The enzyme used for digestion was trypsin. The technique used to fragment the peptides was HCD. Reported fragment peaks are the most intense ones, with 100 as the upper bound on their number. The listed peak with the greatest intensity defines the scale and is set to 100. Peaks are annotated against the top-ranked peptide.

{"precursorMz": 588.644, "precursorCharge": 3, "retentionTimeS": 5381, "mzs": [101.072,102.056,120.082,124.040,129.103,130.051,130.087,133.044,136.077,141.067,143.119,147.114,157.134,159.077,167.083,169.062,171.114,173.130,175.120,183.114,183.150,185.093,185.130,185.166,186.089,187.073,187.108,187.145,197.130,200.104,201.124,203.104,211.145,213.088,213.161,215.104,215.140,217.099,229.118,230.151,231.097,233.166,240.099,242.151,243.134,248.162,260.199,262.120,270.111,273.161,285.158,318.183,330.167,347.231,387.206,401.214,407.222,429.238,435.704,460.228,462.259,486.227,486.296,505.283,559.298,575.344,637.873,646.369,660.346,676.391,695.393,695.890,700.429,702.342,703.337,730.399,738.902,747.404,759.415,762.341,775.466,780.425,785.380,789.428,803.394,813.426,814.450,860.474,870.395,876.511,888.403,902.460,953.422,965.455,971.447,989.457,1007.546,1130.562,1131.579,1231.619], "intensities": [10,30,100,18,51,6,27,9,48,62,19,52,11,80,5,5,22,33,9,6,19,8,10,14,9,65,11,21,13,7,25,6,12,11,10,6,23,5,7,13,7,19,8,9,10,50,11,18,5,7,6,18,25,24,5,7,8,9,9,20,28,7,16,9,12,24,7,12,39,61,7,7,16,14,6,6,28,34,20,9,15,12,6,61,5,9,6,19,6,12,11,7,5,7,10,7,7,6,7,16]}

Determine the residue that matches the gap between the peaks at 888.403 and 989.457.
Measured gap 101.054 versus residue mass 101.048: a match to threonine (T).

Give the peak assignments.
147.11 [y1 +K]; 248.16 [y2 +T]; 347.23 [y3 +V]; 462.26 [y4 +D]; 575.34 [y5 +L]; 676.39 [y6 +T]; 775.47 [y7 +V]; 876.51 [y8 +T]; 637.87 [y11(2+) +RLE]; 695.39 [y12(2+) +D]; 738.90 [y13(2+) +S]; 789.43 [y14(2+) +T]; 187.07 [b2 +GQ(deam)]; 888.40 [b8]; 989.46 [b9 +T]; 129.10 [y1-H2O]; 130.09 [y1-NH3]; 230.15 [y2-H2O]; 780.43 [y14-H2O(2+)]; 169.06 [b2-H2O]; 270.11 [b3-H2O]; 870.40 [b8-H2O]; 435.70 [b8-H2O(2+)]; 971.45 [b9-H2O]; 486.23 [b9-H2O(2+)]; 159.08 [a2]; 330.17 [int. ETV]; 429.24 [int. VTLD]; 102.06 [immonium E]; 695.89 [y12(2+)+i]

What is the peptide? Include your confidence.
1. GQ(deam)TSDRLETVTLDVTK | 99%

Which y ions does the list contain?
y1, y2, y3, y4, y5, y6, y7, y8, y11, y12, y13 and y14.

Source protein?
17-beta-hydroxysteroid dehydrogenase type 6 (HSD17B6, O14756), residues 71 to 86; the same sequence is also encoded elsewhere (other genes: 1).